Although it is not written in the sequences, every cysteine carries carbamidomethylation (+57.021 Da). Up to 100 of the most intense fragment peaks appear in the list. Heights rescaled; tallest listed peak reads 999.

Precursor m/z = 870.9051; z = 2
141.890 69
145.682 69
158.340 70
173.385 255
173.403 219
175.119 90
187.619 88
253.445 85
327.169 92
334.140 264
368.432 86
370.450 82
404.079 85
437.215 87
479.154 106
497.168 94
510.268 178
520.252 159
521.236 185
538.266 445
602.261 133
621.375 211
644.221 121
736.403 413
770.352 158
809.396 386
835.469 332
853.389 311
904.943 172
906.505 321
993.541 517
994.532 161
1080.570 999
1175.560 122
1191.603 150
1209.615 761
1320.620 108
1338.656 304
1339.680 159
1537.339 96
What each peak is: 175.119: y1 +R, 621.375: y5, 736.403: y6 +D, 835.469: y7 +V, 906.505: y8 +A, 993.541: y9 +S, 1080.570: y10 +S, 1209.615: y11 +E, 1338.656: y12 +E, 1191.603: y11-H2O, 644.221: b7-NH3
Candidate: SGGSNEESSAVDTFVVR
ID confidence: 99%
Modified residues: none
Calculated mass: 1739.7962 Da
Precursor mass error: -0.3 ppm
Intensity explained: 48%
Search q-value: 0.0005
Protein match: PspA-associated domain-containing protein (FEAC_03820, A0A0D8FYD5)
Residues whose order the peaks leave open: S1-N5, T13-V16

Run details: organism=Ferrimicrobium acidiphilum DSM 19497. Experimental condition: run type: fraction series; strain: DSM 19497; material: cells; fraction: basic reverse phase fraction 05. Proteins were digested with trypsin. Instrument: Orbitrap Fusion (fragmentation by HCD).